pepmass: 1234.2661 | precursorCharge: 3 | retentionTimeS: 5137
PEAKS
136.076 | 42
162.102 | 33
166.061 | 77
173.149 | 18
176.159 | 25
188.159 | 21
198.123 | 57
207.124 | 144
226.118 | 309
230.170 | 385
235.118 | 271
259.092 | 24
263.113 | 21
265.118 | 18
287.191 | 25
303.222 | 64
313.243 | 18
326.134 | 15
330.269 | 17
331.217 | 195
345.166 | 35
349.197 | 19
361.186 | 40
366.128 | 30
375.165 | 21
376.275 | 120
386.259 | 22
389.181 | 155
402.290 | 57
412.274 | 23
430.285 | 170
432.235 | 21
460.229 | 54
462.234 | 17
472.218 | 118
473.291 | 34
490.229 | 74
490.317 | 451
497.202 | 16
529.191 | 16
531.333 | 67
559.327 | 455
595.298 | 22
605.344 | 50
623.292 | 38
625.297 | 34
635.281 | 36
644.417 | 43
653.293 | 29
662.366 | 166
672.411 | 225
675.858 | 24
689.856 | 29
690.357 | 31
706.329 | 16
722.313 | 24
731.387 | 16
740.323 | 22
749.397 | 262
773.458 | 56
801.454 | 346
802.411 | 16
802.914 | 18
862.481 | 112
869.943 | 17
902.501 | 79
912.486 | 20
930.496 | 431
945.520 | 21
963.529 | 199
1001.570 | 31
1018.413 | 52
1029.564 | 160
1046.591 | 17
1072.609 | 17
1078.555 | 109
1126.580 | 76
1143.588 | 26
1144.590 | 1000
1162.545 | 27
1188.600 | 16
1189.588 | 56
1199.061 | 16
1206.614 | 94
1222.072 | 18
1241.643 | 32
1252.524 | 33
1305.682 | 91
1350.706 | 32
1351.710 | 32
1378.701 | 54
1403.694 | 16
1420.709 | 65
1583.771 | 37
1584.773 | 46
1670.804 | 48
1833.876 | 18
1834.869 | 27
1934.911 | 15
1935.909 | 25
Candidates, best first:
1. (tmt)-TVELEEVDPHPQYTYSYDVQDTLSGDNK(tmt), probability 0.99
Modifications: a TMT 6/10/11-plex tag on the N-terminus and a TMT 6/10/11-plex tag on K28; Calculated mass: 3699.7834 Da; Explained intensity: 89%; From protein: Ccp84Ae (Ccp84Ae, O97062); Measured neutral mass: 3699.776 Da; Residues the ladder does not order: P11-Q12
Fragment annotation:
376.28 y_1
490.32 y_2
605.34 y_3
662.37 y_4
749.40 y_5
862.48 y_6
963.53 y_7
1078.56 y_8
1206.61 y_9
1305.68 y_10
1420.71 y_11
1583.77 y_12
1670.80 y_13
1833.88 y_14
1934.91 y_15
331.22 b_1
430.29 b_2
559.33 b_3
672.41 b_4
801.45 b_5
930.50 b_6
1029.56 b_7
1144.59 b_8
1241.64 b_9
1378.70 b_10
689.86 b_10^2+
802.41 b_12^2+
473.29 y_2-NH3
731.39 y_5-H2O
945.52 y_7-H2O
1188.60 y_9-H2O
1189.59 y_9-NH3
595.30 y_9-NH3^2+
1403.69 y_11-NH3
1222.07 y_19-NH3^2+
412.27 b_2-H2O
912.49 b_6-H2O
1126.58 b_8-H2O
303.22 a_1
402.29 a_2
531.33 a_3
644.42 a_4
773.46 a_5
902.50 a_6
1001.57 a_7
1350.71 a_10
198.12 internal-PQ-CO
207.12 internal-PH-CO
226.12 internal-PQ
235.12 internal-PH
259.09 internal-EE
265.12 internal-YT
366.13 internal-SYD
389.18 internal-PQY
460.23 internal-PHPQ
490.23 internal-PQYT
529.19 internal-YSYD
623.29 internal-PHPQY
653.29 internal-PQYTY
740.32 internal-PQYTYS
136.08 imm. Y
230.17 whole tag
690.36 b_10^2+ isotope
802.91 b_12^2+ isotope
1351.71 a_10 isotope
1584.77 y_12 isotope
1834.87 y_14 isotope
1935.91 y_15 isotope

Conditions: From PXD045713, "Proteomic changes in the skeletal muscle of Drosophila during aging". The sample originates from Drosophila melanogaster. Conditions of this sample: run type: fraction series; strain: w1118; material: thorax (skeletal muscle), male; mixed conditions: age 1 week and 8 weeks; fraction: 1. Peptides were produced with trypsin as the protease. The measurements used Orbitrap Fusion as the mass spectrometer and HCD for fragmentation.